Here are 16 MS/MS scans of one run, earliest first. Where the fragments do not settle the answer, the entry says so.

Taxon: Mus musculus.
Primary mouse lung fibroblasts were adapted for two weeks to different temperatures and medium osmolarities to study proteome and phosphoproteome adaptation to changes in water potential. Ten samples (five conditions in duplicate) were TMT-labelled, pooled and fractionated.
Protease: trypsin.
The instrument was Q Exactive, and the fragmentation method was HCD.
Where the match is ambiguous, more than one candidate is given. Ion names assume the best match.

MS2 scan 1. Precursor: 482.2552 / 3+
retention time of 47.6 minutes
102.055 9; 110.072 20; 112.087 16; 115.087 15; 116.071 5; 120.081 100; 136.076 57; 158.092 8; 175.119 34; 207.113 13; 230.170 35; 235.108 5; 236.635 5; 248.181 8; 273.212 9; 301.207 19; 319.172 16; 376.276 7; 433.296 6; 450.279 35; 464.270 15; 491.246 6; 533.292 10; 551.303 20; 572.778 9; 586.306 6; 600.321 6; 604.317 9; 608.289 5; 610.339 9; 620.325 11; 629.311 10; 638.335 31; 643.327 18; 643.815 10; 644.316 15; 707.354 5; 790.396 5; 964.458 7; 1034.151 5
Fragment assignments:
m/z 112.087: immonium R-NH3
m/z 120.081: immonium F
m/z 136.076: immonium Y
m/z 158.092: y1-NH3
m/z 175.119: y1
m/z 207.113: int(SF-CO)
m/z 230.170: whole tag
m/z 235.108: int(SF)
m/z 236.635: y4-NH3++
m/z 273.212: a1
m/z 301.207: b1
m/z 319.172: y3
m/z 464.270: b2
m/z 491.246: y10++
m/z 533.292: b3-H2O
m/z 551.303: b3
m/z 572.778: y11++
m/z 586.306: y6-NH3
m/z 610.339: a4
m/z 620.325: b4-H2O
m/z 638.335: b4
m/z 643.327: y7-NH3
m/z 790.396: y8-NH3
m/z 964.458: y10-NH3
Rank 1: [TMT6plex]-AYSSFGGGR[Methyl]GSR (probable, 85%)
Precursor mass error: +1.1 ppm | Cleavages seen: 6 of 11 | Precursor neutral mass: 1443.744 Da | Order not fixed by the main ion series: F5-R9, G10-S11

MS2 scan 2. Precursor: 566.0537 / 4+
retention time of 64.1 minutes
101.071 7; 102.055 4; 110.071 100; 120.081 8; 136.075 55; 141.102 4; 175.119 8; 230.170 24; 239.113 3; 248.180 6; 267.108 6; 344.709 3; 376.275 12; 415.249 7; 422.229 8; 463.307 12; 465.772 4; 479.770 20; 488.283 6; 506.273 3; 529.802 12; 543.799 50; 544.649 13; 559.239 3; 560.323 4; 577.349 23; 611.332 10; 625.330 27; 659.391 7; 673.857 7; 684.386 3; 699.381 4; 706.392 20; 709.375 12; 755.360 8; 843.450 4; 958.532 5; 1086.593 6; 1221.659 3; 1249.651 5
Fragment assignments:
m/z 101.071: immonium Q
m/z 102.055: immonium E
m/z 110.071: immonium H
m/z 136.075: immonium Y
m/z 230.170: whole tag
m/z 239.113: int(HE-CO)
m/z 267.108: int(HE)
m/z 376.275: y1
m/z 415.249: b5++
m/z 422.229: y5++
m/z 463.307: y2
m/z 479.770: b6++
m/z 506.273: y7++
m/z 543.799: b7++
m/z 560.323: y3-NH3
m/z 577.349: y3
m/z 625.330: b8++
m/z 673.857: b9++
m/z 699.381: b4-NH3
m/z 706.392: y4
m/z 709.375: b10++
m/z 843.450: y5
m/z 958.532: b6
m/z 1086.593: b7
m/z 1221.659: a8
m/z 1249.651: b8
Rank 1: [TMT6plex]-RMQALEQYPAHENSK[TMT6plex] as its M+1 isotope (secure, 99%)
Cleavages seen: 10 of 14 | Precursor neutral mass: 2260.186 Da (M+1 peak) | Order not fixed by the main ion series: R1-L5

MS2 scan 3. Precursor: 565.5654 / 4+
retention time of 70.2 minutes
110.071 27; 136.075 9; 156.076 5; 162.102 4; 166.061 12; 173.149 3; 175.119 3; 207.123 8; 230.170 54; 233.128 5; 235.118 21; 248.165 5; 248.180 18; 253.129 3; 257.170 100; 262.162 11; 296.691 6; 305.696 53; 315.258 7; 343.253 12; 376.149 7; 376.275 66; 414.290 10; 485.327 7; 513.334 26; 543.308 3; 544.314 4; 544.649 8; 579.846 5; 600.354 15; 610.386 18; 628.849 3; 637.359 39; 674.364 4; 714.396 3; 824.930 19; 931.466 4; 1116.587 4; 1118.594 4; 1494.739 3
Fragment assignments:
m/z 110.071: immonium H
m/z 136.075: immonium Y
m/z 207.123: int(PH-CO)
m/z 230.170: whole tag
m/z 235.118: int(PH)
m/z 257.170: y2++
m/z 305.696: y3++
m/z 315.258: a1
m/z 343.253: b1
m/z 376.149: int(DPY)
m/z 376.275: y1
m/z 414.290: b2
m/z 485.327: b3
m/z 513.334: y2
m/z 579.846: b7++
m/z 600.354: b4
m/z 610.386: y3
m/z 628.849: b8-NH3++
m/z 637.359: b8++
m/z 674.364: int(DNSK[TMT6plex])
m/z 714.396: b5
m/z 824.930: b11++
Rank 1: [TMT6plex]-LAADNSK[TMT6plex]DPYDPHK[TMT6plex] as its M+1 isotope (secure, 99%)
Cleavages seen: 10 of 13 | Precursor neutral mass: 2258.232 Da (M+1 peak) | Order not fixed by the main ion series: S6-K7, P9-D11

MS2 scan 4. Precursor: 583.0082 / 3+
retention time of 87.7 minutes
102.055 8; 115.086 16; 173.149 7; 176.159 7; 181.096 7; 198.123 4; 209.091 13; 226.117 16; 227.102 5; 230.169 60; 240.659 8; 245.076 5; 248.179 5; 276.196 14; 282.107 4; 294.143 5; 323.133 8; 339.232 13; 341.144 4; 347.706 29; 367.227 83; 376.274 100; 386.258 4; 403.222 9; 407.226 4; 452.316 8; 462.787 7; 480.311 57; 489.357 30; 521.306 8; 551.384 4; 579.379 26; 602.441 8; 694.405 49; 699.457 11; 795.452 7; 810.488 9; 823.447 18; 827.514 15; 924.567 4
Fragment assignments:
m/z 102.055: immonium E
m/z 198.123: int(PQ-CO)
m/z 209.091: int(EP-H2O)
m/z 226.117: int(PQ)
m/z 227.102: int(EP)
m/z 230.169: whole tag
m/z 240.659: b2++
m/z 245.076: int(DE)
m/z 323.133: int(PQN[Ammonia-loss])
m/z 339.232: a1
m/z 347.706: b4++
m/z 367.227: b1
m/z 376.274: y1
m/z 403.222: b5-H2O++
m/z 452.316: a2
m/z 462.787: y6++
m/z 480.311: b2
m/z 489.357: y2
m/z 551.384: a3
m/z 579.379: b3
m/z 602.441: y3
m/z 694.405: b4
m/z 699.457: y4
m/z 795.452: a5
m/z 810.488: y5-NH3
m/z 823.447: b5
m/z 827.514: y5
m/z 924.567: y6
Rank 1: [TMT6plex]-HLVDEPQN[Ammonia-loss]LIK[TMT6plex] (uncertain, 60%) or [TMT6plex]-HLVDEPQ[Ammonia-loss]NLIK[TMT6plex] (outside chance, 10%)
Precursor neutral mass: 1746.003 Da

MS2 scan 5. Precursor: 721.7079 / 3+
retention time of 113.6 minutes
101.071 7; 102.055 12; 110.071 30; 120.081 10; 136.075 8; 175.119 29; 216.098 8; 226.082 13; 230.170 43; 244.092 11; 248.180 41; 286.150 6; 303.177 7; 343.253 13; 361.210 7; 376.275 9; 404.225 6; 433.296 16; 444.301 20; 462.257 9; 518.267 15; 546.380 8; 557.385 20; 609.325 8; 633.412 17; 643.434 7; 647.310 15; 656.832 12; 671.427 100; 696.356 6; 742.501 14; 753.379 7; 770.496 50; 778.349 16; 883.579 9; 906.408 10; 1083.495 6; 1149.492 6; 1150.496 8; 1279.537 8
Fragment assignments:
m/z 101.071: immonium Q
m/z 102.055: immonium E
m/z 175.119: y1
m/z 216.098: int(NT)
m/z 226.082: int(EN-H2O)
m/z 230.170: whole tag
m/z 244.092: int(EN)
m/z 286.150: y2-NH3
m/z 303.177: y2
m/z 343.253: b1
m/z 404.225: y3
m/z 444.301: b2
m/z 518.267: y4
m/z 557.385: b3
m/z 643.434: a4
m/z 647.310: y5
m/z 671.427: b4
m/z 742.501: a5
m/z 770.496: b5
m/z 778.349: y6
m/z 883.579: b6
m/z 906.408: y7
m/z 1149.492: y9
m/z 1150.496: y9 iso1
Rank 1: [TMT6plex]-LTLNVIENEQMENTQR as its M+2 isotope (secure, 98%)
Cleavages seen: 14 of 15 | Precursor neutral mass: 2162.102 Da (M+2 peak) | Order not fixed by the main ion series: N8-E9

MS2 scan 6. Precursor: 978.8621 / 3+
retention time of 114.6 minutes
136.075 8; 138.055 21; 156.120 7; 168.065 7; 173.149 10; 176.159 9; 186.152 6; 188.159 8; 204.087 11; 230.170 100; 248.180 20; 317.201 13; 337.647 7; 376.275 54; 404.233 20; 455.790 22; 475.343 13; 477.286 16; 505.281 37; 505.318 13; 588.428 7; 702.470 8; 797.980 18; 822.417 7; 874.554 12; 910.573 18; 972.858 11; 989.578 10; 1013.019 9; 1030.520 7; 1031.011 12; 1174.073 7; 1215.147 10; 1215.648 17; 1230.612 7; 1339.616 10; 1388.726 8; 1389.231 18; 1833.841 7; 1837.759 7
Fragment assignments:
m/z 136.075: immonium Y
m/z 230.170: whole tag
m/z 317.201: b1
m/z 376.275: y1
m/z 404.233: b2
m/z 475.343: y2
m/z 477.286: a3
m/z 505.281: b3
m/z 588.428: y3
m/z 702.470: y4
m/z 797.980: y10++
m/z 822.417: b6
m/z 874.554: y6
m/z 972.858: p-NH3+++
m/z 989.578: y7
m/z 1030.520: b15++
m/z 1215.147: y18++
m/z 1215.648: y18++ iso1
m/z 1339.616: b11
Rank 1: [TMT6plex]-SSTPGYTATEDTFK[TMT6plex]DTANLVK[TMT6plex] as its M+1 isotope (secure, 99%)
Cleavages seen: 11 of 20 | Precursor neutral mass: 2933.564 Da (M+1 peak) | Order not fixed by the main ion series: P4-Y6, T7-D11, T12-K14, T16-A17

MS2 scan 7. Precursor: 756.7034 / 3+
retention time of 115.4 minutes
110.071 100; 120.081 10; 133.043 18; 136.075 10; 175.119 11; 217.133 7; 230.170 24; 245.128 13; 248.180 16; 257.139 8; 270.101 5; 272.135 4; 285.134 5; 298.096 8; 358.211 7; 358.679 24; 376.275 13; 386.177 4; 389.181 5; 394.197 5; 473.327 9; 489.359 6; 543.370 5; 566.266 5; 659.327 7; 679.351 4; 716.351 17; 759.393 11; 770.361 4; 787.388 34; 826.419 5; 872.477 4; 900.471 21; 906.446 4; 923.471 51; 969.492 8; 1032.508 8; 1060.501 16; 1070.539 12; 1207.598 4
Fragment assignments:
m/z 110.071: immonium H
m/z 120.081: immonium F
m/z 133.043: immonium C(cam)
m/z 136.075: immonium Y
m/z 175.119: y1
m/z 217.133: int(FP-CO)
m/z 230.170: whole tag
m/z 245.128: int(FP)
m/z 257.139: int(HF-CO)
m/z 270.101: int(C[Carbamidomethyl]H-CO)
m/z 272.135: y2-NH3
m/z 285.134: int(HF)
m/z 298.096: int(C[Carbamidomethyl]H)
m/z 358.211: int(PFL)
m/z 386.177: y3-NH3
m/z 566.266: y4
m/z 659.327: b5
m/z 679.351: y5
m/z 716.351: b6
m/z 759.393: a7
m/z 770.361: b7-NH3
m/z 787.388: b7
m/z 826.419: y6
m/z 872.477: a8
m/z 900.471: b8
m/z 906.446: y7-NH3
m/z 923.471: y7
m/z 1032.508: a9
m/z 1060.501: b9
m/z 1070.539: y8
m/z 1207.598: y9
Rank 1: [TMT6plex]-GGNSNGALC[Carbamidomethyl]HFPFLYNNR as its M+1 isotope (secure, 99%)
Cleavages seen: 11 of 17 | Precursor neutral mass: 2267.088 Da (M+1 peak) | Order not fixed by the main ion series: G1-N5, Y15-N17

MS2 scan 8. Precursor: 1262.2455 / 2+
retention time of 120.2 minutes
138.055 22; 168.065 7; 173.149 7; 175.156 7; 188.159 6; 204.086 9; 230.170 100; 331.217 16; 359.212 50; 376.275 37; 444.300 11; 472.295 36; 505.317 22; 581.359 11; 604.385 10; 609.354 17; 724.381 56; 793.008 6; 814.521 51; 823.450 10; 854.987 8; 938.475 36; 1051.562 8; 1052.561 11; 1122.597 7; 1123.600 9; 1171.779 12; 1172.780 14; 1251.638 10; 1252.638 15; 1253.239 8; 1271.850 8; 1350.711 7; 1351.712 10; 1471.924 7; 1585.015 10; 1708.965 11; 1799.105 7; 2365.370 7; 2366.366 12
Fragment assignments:
m/z 230.170: whole tag
m/z 331.217: a1
m/z 359.212: b1
m/z 376.275: y1
m/z 444.300: a2
m/z 472.295: b2
m/z 505.317: y2
m/z 581.359: a3
m/z 604.385: y3
m/z 609.354: b3
m/z 724.381: b4
m/z 814.521: y5
m/z 823.450: b5
m/z 938.475: b6
m/z 1051.562: b7
m/z 1052.561: b7 iso1
m/z 1122.597: b8
m/z 1123.600: b8 iso1
m/z 1171.779: y6
m/z 1172.780: y6 iso1
m/z 1251.638: b9
m/z 1252.638: b9 iso1
m/z 1350.711: b10
m/z 1351.712: b10 iso1
Rank 1: [TMT6plex]-ELHDVDLAEVK[TMT6plex]PLVEK[TMT6plex] as its M+2 isotope (secure, 99%)
Cleavages seen: 14 of 15 | Precursor neutral mass: 2522.476 Da (M+2 peak) | Order not fixed by the main ion series: P12-L13

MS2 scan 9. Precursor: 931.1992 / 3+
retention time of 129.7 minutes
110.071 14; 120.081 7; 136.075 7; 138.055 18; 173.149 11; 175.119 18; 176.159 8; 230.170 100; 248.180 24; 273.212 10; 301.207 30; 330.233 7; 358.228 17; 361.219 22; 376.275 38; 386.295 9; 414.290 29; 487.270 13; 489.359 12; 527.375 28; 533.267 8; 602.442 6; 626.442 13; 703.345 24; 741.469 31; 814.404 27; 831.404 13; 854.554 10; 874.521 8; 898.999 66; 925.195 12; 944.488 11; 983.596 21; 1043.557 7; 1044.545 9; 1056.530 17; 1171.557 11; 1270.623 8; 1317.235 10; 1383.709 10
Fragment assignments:
m/z 230.170: whole tag
m/z 330.233: a1
m/z 358.228: b1
m/z 376.275: y1
m/z 487.270: b2
m/z 489.359: y2
m/z 602.442: y3
m/z 703.345: b4
m/z 831.404: b5
m/z 944.488: b6
m/z 1043.557: b7
Rank 1: [TMT6plex]-QETDQLVSNLK[TMT6plex]EENTLLK[TMT6plex] as its M+2 isotope (uncertain, 55%) or [TMT6plex]-QETDQLVSN[Deamidated]LK[TMT6plex]EENTLLK[TMT6plex] as its M+1 isotope (outside chance, 25%) or [TMT6plex]-QETDQLVSNLK[TMT6plex]EEN[Deamidated]TLLK[TMT6plex] as its M+1 isotope (outside chance, 20%)
Precursor neutral mass: 2790.576 Da (M+2 peak)

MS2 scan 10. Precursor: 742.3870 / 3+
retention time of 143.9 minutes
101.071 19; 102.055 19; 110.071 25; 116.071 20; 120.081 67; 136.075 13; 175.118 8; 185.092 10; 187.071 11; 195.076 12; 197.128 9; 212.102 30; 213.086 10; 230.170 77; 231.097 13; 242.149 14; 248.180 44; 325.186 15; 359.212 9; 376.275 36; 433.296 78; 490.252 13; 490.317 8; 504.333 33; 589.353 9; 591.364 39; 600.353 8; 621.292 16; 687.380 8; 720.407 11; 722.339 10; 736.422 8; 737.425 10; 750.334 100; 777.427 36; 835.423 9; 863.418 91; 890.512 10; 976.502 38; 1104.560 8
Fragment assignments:
m/z 101.071: immonium Q
m/z 102.055: immonium E
m/z 187.071: int(GE)
m/z 213.086: int(TE-H2O)
m/z 230.170: whole tag
m/z 231.097: int(TE)
m/z 242.149: int(LQ)
m/z 359.212: b1
m/z 376.275: y1
m/z 433.296: y2
m/z 490.252: b2
m/z 504.333: y3
m/z 591.364: y4
m/z 621.292: b3
m/z 720.407: y5
m/z 722.339: a4
m/z 750.334: b4
m/z 777.427: y6
m/z 835.423: a5
m/z 863.418: b5
m/z 890.512: y7
m/z 976.502: b6
m/z 1104.560: b7
Rank 1: [TMT6plex]-EMMEILQTELGESAGK[TMT6plex] as its M+1 isotope (probable, 95%)
Cleavages seen: 14 of 15 | Precursor neutral mass: 2224.139 Da (M+1 peak) | Order not fixed by the main ion series: T8-E9

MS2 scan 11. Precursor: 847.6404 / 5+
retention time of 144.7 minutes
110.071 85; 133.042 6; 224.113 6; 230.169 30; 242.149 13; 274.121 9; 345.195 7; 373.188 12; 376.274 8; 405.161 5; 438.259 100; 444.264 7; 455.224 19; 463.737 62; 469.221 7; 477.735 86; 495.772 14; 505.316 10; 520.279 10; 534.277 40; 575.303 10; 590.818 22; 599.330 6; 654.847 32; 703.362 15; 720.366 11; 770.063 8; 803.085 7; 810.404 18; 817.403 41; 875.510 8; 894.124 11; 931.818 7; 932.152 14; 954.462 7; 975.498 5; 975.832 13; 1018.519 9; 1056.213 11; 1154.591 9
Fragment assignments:
m/z 110.071: immonium H
m/z 133.042: immonium C(cam)
m/z 230.169: whole tag
m/z 242.149: int(LQ)
m/z 274.121: int(LC[Carbamidomethyl])
m/z 345.195: b1
m/z 373.188: int(LQM)
m/z 376.274: y1
m/z 405.161: int(MLC[Carbamidomethyl])
m/z 438.259: y5++
m/z 444.264: b2
m/z 469.221: b6-NH3++
m/z 477.735: b6++
m/z 495.772: y6++
m/z 505.316: y2
m/z 534.277: b7++
m/z 575.303: b3
m/z 590.818: b8++
m/z 654.847: b9++
m/z 703.362: b4
m/z 720.366: b10++
m/z 770.063: y17+++
m/z 803.085: y18+++
m/z 810.404: y13++
m/z 817.403: b5
m/z 875.510: y5
m/z 894.124: y20+++
m/z 931.818: y21+++
m/z 932.152: y21+++ iso1
m/z 954.462: b6
m/z 975.498: y22+++
m/z 975.832: y22+++ iso1
m/z 1154.591: y17++
Rank 1: [TMT6plex]-DVMQNHLLQMLC[Carbamidomethyl]LVAMEK[TMT6plex]PATTGSDDVRDEK[TMT6plex] as its M+2 isotope (secure, 99%)
Cleavages seen: 18 of 30 | Precursor neutral mass: 4233.166 Da (M+2 peak) | Order not fixed by the main ion series: C12-L13, A15-K18, P19-D25, V27-D29

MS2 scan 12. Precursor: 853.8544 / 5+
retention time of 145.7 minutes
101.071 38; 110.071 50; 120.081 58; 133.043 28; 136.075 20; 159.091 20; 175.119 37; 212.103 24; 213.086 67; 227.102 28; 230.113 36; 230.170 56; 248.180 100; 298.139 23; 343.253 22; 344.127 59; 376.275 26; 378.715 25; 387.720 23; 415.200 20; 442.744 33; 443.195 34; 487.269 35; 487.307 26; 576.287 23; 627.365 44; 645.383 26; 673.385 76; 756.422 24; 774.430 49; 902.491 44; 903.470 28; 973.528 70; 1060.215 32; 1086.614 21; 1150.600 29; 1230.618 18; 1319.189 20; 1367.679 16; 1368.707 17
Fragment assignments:
m/z 101.071: immonium Q
m/z 110.071: immonium H
m/z 120.081: immonium F
m/z 136.075: immonium Y
m/z 159.091: immonium W
m/z 175.119: y1
m/z 212.103: int(TQ-H2O)
m/z 213.086: int(PD)
m/z 230.113: int(TQ)
m/z 230.170: whole tag
m/z 343.253: b1
m/z 344.127: int(PDM)
m/z 378.715: y6-H2O++
m/z 387.720: y6++
m/z 443.195: int(PDMV)
m/z 487.307: b3
m/z 576.287: y4
m/z 673.385: b4
m/z 756.422: b5-H2O
m/z 774.430: b5
m/z 902.491: b6
m/z 903.470: y7
m/z 973.528: b7
m/z 1060.215: y25+++
m/z 1086.614: b8
m/z 1150.600: y17++
m/z 1230.618: y10
m/z 1319.189: y20++
m/z 1367.679: y11
Rank 1: [TMT6plex]-ISGWTQALPDMVVSHLFGK[TMT6plex]EEIHNNVEVVHTYR as its M+1 isotope (secure, 99%)
Cleavages seen: 15 of 32 | Precursor neutral mass: 4264.236 Da (M+1 peak) | Order not fixed by the main ion series: S2-G3, P9-V13, S14-L16, F17-I22, N24-V26, H30-Y32

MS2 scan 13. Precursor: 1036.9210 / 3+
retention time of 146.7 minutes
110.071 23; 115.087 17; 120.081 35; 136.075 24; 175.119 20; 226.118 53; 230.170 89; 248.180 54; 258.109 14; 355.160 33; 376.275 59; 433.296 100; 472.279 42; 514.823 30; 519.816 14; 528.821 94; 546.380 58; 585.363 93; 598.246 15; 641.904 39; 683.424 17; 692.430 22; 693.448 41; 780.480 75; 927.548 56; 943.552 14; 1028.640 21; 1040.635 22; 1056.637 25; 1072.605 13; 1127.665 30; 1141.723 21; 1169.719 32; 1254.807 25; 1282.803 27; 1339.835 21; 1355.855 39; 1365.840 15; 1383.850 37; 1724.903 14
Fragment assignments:
m/z 120.081: immonium F
m/z 226.118: int(PQ)
m/z 230.170: whole tag
m/z 258.109: int(QE)
m/z 355.160: int(PQE)
m/z 376.275: y1
m/z 433.296: y2
m/z 472.279: b7++
m/z 519.816: b8-H2O++
m/z 528.821: b8++
m/z 546.380: y3
m/z 585.363: b9++
m/z 598.246: int(PQENE)
m/z 641.904: b10++
m/z 683.424: b11-H2O++
m/z 692.430: b11++
m/z 693.448: y4
m/z 780.480: y5
m/z 927.548: y6
m/z 943.552: b7
m/z 1028.640: a8
m/z 1040.635: y7
m/z 1056.637: b8
m/z 1127.665: y8
m/z 1141.723: a9
m/z 1169.719: b9
m/z 1254.807: a10
m/z 1282.803: b10
m/z 1355.855: a11
m/z 1365.840: b11-H2O
m/z 1383.850: b11
m/z 1724.903: y13
Rank 1: [TMT6plex]-RVTNVGSLLLTPQENESLFSFLGK[TMT6plex] as its M+1 isotope (secure, 99%)
Cleavages seen: 13 of 23 | Precursor neutral mass: 3107.741 Da (M+1 peak) | Order not fixed by the main ion series: R1-S7, P12-E16

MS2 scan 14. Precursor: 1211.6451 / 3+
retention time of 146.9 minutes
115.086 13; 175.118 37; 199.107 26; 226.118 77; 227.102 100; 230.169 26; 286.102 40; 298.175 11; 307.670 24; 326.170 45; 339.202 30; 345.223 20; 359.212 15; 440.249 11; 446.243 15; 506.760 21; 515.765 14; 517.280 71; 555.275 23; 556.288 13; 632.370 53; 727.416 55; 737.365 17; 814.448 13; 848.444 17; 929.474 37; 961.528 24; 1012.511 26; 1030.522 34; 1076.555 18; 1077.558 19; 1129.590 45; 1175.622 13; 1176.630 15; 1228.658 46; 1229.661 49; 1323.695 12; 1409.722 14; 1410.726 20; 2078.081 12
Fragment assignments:
m/z 175.118: y1
m/z 199.107: int(PE-CO)
m/z 226.118: int(PQ)
m/z 227.102: int(PE)
m/z 230.169: whole tag
m/z 298.175: int(PIS)
m/z 326.170: int(VPE)
m/z 339.202: int(PQL)
m/z 345.223: y3
m/z 359.212: b1
m/z 440.249: int(PQLT)
m/z 446.243: b2
m/z 517.280: b3
m/z 555.275: int(PQLTD)
m/z 632.370: y6
m/z 727.416: b5
m/z 814.448: b6
m/z 848.444: y8
m/z 929.474: b7
m/z 961.528: y9
m/z 1012.511: b8-H2O
m/z 1030.522: b8
m/z 1076.555: y10
m/z 1077.558: y10 iso1
m/z 1129.590: b9
m/z 1175.622: y11
m/z 1176.630: y11 iso1
m/z 1228.658: b10
m/z 1229.661: b10 iso1
m/z 1409.722: y13
m/z 1410.726: y13 iso1
Rank 1: [TMT6plex]-ESAPISDTVVPEVPQLTDLSFVDITDSSIGLR as its M+3 isotope (probable, 95%)
Cleavages seen: 17 of 31 | Precursor neutral mass: 3631.913 Da (M+3 peak) | Order not fixed by the main ion series: P4-I5, P11-L19, S20-F21, T25-D26, S27-I29, G30-L31

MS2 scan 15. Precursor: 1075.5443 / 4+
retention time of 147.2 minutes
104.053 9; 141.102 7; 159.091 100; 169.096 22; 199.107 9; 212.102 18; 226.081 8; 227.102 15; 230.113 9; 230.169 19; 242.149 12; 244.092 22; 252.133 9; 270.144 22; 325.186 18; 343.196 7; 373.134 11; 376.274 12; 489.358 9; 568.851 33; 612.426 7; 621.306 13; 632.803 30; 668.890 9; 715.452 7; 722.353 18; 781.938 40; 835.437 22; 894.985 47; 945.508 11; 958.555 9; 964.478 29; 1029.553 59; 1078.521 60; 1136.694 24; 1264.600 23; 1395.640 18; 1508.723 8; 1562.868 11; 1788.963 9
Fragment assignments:
m/z 104.053: immonium M
m/z 141.102: int(AP-CO)
m/z 159.091: immonium W
m/z 169.096: int(AP)
m/z 199.107: int(TP)
m/z 212.102: int(QT-H2O)
m/z 226.081: int(EN-H2O)
m/z 227.102: int(PE)
m/z 230.113: int(QT)
m/z 230.169: whole tag
m/z 242.149: int(LQ)
m/z 244.092: int(EN)
m/z 252.133: int(ATP-H2O)
m/z 270.144: int(ATP)
m/z 325.186: int(LQT-H2O)
m/z 343.196: int(LQT)
m/z 373.134: int(NEE)
m/z 376.274: y1
m/z 489.358: y2
m/z 568.851: y8++
m/z 621.306: b3
m/z 668.890: y10++
m/z 715.452: y4
m/z 722.353: b4
m/z 781.938: y12++
m/z 835.437: b5
m/z 894.985: y14++
m/z 945.508: y15++
m/z 964.478: b6
m/z 1078.521: b7
m/z 1136.694: y8
m/z 1264.600: b8
m/z 1395.640: b9
m/z 1508.723: b10
m/z 1562.868: y12
m/z 1788.963: y14
Rank 1: [TMT6plex]-DFETLENWMLQTLNEEP[Oxidation]ATPEPEAEPPRAPELK[TMT6plex] as its M+3 isotope (favoured, 65%) or [TMT6plex]-DFETLENWM[Oxidation]LQTLNEEPATPEPEAEPPRAPELK[TMT6plex] as its M+3 isotope (outside chance, 30%)
Precursor neutral mass: 4298.148 Da (M+3 peak)

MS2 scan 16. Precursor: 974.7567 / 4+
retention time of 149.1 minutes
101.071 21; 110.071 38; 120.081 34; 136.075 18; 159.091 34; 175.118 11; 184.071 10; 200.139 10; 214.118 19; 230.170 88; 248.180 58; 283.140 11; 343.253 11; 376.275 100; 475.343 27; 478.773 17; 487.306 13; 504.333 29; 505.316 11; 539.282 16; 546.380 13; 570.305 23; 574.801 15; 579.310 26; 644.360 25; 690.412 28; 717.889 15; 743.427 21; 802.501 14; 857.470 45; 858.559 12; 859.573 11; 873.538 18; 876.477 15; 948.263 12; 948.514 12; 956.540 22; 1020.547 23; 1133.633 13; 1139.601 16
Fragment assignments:
m/z 101.071: immonium Q
m/z 120.081: immonium F
m/z 159.091: immonium W
m/z 214.118: int(VN)
m/z 230.170: whole tag
m/z 343.253: b1
m/z 376.275: y1
m/z 487.306: y2-NH3
m/z 504.333: y2
m/z 644.360: b3
m/z 690.412: y3
m/z 743.427: b4
m/z 857.470: b5
m/z 956.540: b6
m/z 1020.547: y6
m/z 1133.633: y7
m/z 1139.601: b8-H2O
Rank 1: [TMT6plex]-IWDVNVNSVVSTFPMGSNVLDQQLGC[Carbamidomethyl]LWQK[TMT6plex] as its M+3 isotope (uncertain, 60%) or [TMT6plex]-IWDVNVNSVVSTFPMGSN[Deamidated]VLDQQLGC[Carbamidomethyl]LWQK[TMT6plex] as its M+2 isotope (outside chance, 20%)
Precursor neutral mass: 3894.998 Da (M+3 peak)